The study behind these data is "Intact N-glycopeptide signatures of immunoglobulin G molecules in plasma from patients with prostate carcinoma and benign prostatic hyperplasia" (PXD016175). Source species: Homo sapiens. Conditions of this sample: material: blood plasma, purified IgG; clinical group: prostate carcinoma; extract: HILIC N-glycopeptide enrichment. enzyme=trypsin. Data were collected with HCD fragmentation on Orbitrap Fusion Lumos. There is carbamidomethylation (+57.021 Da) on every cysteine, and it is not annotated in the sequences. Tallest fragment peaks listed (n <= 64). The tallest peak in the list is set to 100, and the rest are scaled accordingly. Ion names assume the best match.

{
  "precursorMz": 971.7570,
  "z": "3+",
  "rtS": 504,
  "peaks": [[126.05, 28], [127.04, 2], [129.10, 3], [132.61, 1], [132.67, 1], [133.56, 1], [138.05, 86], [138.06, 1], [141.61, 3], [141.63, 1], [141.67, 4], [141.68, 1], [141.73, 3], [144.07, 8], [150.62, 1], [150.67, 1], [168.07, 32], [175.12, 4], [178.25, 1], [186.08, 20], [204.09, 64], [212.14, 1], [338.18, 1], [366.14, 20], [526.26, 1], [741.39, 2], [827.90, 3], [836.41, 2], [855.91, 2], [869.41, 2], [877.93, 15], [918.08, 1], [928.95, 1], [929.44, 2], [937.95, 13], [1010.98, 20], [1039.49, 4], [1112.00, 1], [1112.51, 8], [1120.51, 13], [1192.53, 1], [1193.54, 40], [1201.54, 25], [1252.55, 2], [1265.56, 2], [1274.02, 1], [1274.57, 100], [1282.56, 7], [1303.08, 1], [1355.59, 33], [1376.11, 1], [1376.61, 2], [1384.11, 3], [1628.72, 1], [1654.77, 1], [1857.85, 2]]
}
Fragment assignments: 138.05 is oxonium HexNAc fragment | 144.07 is oxonium HexNAc fragment | 168.07 is oxonium HexNAc-2H2O | 175.12 is y1 | 186.08 is oxonium HexNAc-H2O | 204.09 is oxonium HexNAc | 212.14 is b2-H2O | 338.18 is y2 | 366.14 is oxonium HexHexNAc | 526.26 is y4 | 741.39 is b6 | 836.41 is Y0++ | 937.95 is Y1++ | 1010.98 is Y1+Fuc++ | 1039.49 is Y2++ | 1112.51 is Y2+Fuc++ | 1120.51 is Y3++ | 1201.54 is Y4++ | 1282.56 is Y5++
Proposed sequence: TKPREEQYN[+1241.4545]STYR 0.90
PTMs: an N-glycan of composition HexNAc3Hex3Fuc1 on N9
Formula: C119H189N25O59
Theoretical neutral mass: 2912.2557 Da
Mass error: -2.3 ppm
Matched intensity: 55%
Bonds covered: 4 of 12
Precursor neutral mass: 2912.249 Da